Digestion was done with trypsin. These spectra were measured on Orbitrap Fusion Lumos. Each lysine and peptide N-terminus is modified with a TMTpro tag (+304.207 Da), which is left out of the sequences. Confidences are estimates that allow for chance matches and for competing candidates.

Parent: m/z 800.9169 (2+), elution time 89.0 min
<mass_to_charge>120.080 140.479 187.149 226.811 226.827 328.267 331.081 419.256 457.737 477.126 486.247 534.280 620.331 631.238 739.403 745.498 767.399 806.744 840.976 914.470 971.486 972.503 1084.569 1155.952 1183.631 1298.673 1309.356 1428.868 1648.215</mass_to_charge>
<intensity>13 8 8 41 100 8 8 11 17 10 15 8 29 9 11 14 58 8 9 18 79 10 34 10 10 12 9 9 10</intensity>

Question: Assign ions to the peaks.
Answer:
419.256,b1 +N
620.331,b3 +SN
767.399,b4 +F
914.470,b5 +F
971.486,b6 +G
1084.569,b7 +L
1183.631,b8 +V
1298.673,b9 +D
739.403,a4
120.080,immonium F

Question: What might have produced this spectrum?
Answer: {"NSNFFGLVDGLN": "99%"}

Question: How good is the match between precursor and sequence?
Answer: The calculated m/z is 800.9182, so the error is -1.6 ppm.

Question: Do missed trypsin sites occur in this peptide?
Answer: Missed cleavages: none.